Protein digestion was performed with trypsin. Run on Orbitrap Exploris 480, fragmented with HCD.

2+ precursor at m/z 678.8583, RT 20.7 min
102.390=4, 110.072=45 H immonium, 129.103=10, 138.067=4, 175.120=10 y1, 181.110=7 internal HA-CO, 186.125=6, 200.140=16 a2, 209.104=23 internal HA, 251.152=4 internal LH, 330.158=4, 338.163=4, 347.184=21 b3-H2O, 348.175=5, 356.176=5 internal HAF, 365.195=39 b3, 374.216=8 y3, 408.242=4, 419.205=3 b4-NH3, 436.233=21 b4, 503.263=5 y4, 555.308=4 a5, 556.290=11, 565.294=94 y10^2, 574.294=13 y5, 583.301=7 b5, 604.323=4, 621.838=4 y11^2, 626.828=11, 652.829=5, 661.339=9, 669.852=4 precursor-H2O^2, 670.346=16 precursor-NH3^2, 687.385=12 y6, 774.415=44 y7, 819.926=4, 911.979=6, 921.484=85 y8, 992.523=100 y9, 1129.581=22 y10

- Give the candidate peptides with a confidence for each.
  NLHAFSLAEQAR
Confidence: high, 99%

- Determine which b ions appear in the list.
  b3, b4 and b5.